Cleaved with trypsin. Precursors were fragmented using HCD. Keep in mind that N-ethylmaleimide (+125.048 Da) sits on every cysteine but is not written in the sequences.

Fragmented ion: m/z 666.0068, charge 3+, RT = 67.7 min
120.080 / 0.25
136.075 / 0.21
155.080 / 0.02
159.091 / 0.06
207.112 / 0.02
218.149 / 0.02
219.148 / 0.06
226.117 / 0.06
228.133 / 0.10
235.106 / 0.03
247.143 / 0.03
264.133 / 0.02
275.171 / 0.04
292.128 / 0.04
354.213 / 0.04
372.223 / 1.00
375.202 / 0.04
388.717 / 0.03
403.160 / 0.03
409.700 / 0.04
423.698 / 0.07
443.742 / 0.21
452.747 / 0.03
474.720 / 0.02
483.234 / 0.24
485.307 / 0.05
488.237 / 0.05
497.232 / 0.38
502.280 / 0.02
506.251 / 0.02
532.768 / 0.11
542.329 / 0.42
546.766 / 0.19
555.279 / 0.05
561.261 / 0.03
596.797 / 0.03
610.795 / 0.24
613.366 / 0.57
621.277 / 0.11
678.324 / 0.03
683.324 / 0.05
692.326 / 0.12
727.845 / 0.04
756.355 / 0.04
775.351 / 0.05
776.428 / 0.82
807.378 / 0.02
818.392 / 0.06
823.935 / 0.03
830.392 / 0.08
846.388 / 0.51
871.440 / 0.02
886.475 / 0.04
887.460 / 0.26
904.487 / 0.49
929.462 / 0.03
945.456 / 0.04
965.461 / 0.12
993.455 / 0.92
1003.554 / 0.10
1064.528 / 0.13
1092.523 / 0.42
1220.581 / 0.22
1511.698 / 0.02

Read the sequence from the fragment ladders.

The precursor has m/z 666.0068 and charge 3+, which gives a neutral mass of 1994.999 Da.

In the y series, reading runs from the C-terminus and begins at water plus a proton (19.018):
y2 218.149: +199.131 = a gap that fits A + K (order open)
y3 275.171: +57.022 = G
y4 372.223: +97.052 = P
y5 485.307: +113.084 = L/I
y6 542.329: +57.022 = G
y7 613.366: +71.037 = A
y8 776.428: +163.062 = Y
y9 904.487: +128.059 = Q
y10 1003.554: +99.067 = V
Going from the last y ion to the whole peptide (MH+): 992.45 = an unassigned stretch

With a proton (1.007) as the starting point, the b ladder from the N-terminus reads:
b? 506.251: +505.244 = an unassigned stretch
b? 621.277: +115.026 = D
b? 775.351: +154.074 = a gap that fits G + P (order open)
b? 846.388: +71.037 = A
b? 993.455: +147.067 = F
b? 1092.523: +99.068 = V
b? 1220.581: +128.058 = Q
b? 1511.698: +291.117 = a gap that fits Q + Y (order open)

Combined: {505.244}D{154.074}AFVQYAGLPG{199.131}. These steps give only the mass of each gap. Mass does not tell L from I, so L stands for either.

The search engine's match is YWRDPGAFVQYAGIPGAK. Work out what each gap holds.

The gap of 505.244 is YWR, calculated 505.244.
The gap of 154.074 is PG, calculated 154.074.
The gap of 199.131 is AK, calculated 199.132.
Peptide mass: 1995.000 Da (calculated).

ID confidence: 0.99
Peak assignments: y2 +AK (218.149), y3 +G (275.171), y4 +P (372.223), y5 +I (485.307), y6 +G (542.329), y7 +A (613.366), y8 +Y (776.428), y8²⁺ (388.717), y9 +Q (904.487), y9²⁺ (452.747), y10 +V (1003.554), y10²⁺ (502.280), y16²⁺ (823.935), b3 +YWR (506.251), b4 +D (621.277), b6 +PG (775.351), b7 +A (846.388), b7²⁺ (423.698), b8 +F (993.455), b8²⁺ (497.232), b9 +V (1092.523), b9²⁺ (546.766), b10 +Q (1220.581), b10²⁺ (610.795), b11²⁺ +Y (692.326), b12²⁺ +A (727.845), b13 +G (1511.698), b13²⁺ (756.355), y4-H2O (354.213), y9-NH3 (887.460), b3-H2O (488.237), b11-H2O²⁺ (683.324), a7 (818.392), a8 (965.461), a9 (1064.528), int. PG (155.080), int. YA-CO (207.112), int. FV-CO (219.148), int. PGA (226.117), int. VQ (228.133), int. YA (235.106), int. FV (247.143), int. QY-CO (264.133), int. QY (292.128), int. FVQ (375.202), immonium F (120.080), immonium Y (136.075), immonium W (159.091)